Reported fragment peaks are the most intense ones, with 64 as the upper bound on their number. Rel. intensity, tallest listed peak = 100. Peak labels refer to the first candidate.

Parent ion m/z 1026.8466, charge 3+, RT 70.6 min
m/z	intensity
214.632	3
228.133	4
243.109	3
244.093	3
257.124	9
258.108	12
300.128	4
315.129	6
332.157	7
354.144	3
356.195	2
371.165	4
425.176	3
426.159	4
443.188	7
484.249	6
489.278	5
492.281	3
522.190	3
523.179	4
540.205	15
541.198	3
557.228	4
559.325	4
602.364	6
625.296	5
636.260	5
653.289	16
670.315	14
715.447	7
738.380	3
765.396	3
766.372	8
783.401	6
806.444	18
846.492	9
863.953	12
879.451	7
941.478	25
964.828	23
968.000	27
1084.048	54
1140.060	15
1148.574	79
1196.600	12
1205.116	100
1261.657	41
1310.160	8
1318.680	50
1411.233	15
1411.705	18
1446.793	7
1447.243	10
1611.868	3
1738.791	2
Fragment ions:
m/z 489.278: y4
m/z 602.364: y5
m/z 715.447: y6
m/z 846.492: y7
m/z 492.281: y8^2
m/z 1611.868: y14
m/z 806.444: y14^2
m/z 863.953: y15^2
m/z 968.000: y17^2
m/z 1084.048: y19^2
m/z 1148.574: y20^2
m/z 1205.116: y21^2
m/z 1261.657: y22^2
m/z 1318.680: y23^2
m/z 1411.233: y25^2
m/z 964.828: y26^3
m/z 258.108: b3
m/z 315.129: b4
m/z 443.188: b5
m/z 557.228: b6
m/z 670.315: b7
m/z 783.401: b8
m/z 1140.060: y20-17^2
m/z 1196.600: y21-17^2
m/z 1310.160: y23-17^2
m/z 425.176: b5-18
m/z 426.159: b5-17
m/z 540.205: b6-17
m/z 653.289: b7-17
m/z 765.396: b8-18
m/z 766.372: b8-17
m/z 228.133: internal-NL
m/z 243.109: internal-QN
m/z 257.124: internal-AGQ
m/z 300.128: internal-GQN
m/z 356.195: internal-QNL
Suggested sequence: GEAGQNLLETMAHDRLSQSGHMLLNLSR
How sure: 99%
Could also be: none
Modifications: none
Calculated mass: 3077.5135 Da
Precursor error: +1.5 ppm
Intensity explained: 83%
Backbone bonds with an ion: 16 of 27
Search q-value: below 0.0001
Species: Mus musculus
Residues the ladder does not order: G1-E2, T10-M11, A12-H13, R15-G20, N25-R28

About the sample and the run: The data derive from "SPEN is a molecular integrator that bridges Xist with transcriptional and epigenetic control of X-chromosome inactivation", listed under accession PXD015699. The sample was taken from Mus musculus. Conditions of this sample: material: nuclear extract; extract: GFP-trap immunoprecipitate. Proteins were cut into peptides with trypsin. Instrument used: Q Exactive HF-X. Fragmentation used: HCD.